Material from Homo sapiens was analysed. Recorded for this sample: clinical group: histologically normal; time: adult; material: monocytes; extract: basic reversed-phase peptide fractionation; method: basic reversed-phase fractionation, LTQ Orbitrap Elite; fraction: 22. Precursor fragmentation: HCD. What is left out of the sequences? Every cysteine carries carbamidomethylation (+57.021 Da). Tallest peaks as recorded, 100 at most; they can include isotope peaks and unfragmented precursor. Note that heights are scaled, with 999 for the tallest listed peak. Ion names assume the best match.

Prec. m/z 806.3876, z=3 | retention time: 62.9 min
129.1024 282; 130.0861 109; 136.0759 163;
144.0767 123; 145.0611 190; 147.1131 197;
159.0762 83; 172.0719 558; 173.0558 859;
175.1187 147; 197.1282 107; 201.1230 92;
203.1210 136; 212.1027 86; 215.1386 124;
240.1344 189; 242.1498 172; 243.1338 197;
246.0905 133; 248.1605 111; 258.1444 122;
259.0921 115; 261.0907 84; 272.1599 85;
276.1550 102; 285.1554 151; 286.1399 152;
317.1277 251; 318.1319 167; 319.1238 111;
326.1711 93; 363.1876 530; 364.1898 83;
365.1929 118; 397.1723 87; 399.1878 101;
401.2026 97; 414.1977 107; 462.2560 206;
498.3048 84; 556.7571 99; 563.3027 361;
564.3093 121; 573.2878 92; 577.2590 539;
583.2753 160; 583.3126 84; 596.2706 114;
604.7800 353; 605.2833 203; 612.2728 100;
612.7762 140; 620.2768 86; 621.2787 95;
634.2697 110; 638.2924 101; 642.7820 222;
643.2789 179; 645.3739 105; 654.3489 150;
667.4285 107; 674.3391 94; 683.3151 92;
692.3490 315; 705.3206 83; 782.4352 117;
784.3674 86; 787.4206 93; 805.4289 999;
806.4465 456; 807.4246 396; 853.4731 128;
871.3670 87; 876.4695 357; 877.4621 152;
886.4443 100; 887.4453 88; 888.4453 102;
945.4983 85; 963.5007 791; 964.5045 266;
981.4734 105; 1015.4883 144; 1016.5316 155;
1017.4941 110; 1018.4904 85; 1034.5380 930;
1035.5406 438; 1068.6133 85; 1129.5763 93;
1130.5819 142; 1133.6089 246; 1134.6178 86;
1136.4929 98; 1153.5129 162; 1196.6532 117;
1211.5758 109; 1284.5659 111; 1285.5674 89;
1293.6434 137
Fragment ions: 129.1024 y1-18; 130.0861 y1-17; 145.0611 a1; 147.1131 y1; 159.0762 AS internal; 173.0558 b1; 201.1230 TV internal; 215.1386 LE-28 internal; 242.1498 LQ internal; 243.1338 LE internal; 258.1444 a2; 259.0921 EE internal; 261.0907 EM internal; 272.1599 SAL internal; 276.1550 y2; 286.1399 b2; 363.1876 y3; 364.1898 y3 13C; 397.1723 b3-17; 401.2026 SALE internal; 414.1977 b3; 462.2560 y4; 563.3027 y5; 564.3093 y5 13C; 577.2590 b9^2+; 620.2768 b5-18; 634.2697 b10-17^2+; 638.2924 b5; 642.7820 b10^2+; 643.2789 b10^2+ 13C; 674.3391 y6-18; 683.3151 b11-18^2+; 692.3490 y6; 787.4206 y7-18; 876.4695 y8; 945.4983 y9-18; 963.5007 y9; 964.5045 y9 13C; 1016.5316 y10-18; 1034.5380 y10; 1035.5406 y10 13C; 1133.6089 y11; 1134.6178 y11 13C; 1136.4929 b9-17; 1153.5129 b9; 1284.5659 b10; 1285.5674 b10 13C
Putative peptide: [Carbamyl]-ELQSHKEEEMVASALETVSEK
Conf.: 99%
Other contenders: none
Elemental formula: C100H165N27O40S
Calculated monoisotopic mass: 2416.1428 Da
From protein: Vacuolar protein-sorting-associated protein 36 (VPS36, Q86VN1)
Residues: 314-334
Protein's organism: Homo sapiens
Observed mass: 2416.141 Da
Order taken from the database: S4-H5, K6-E9, A14-L15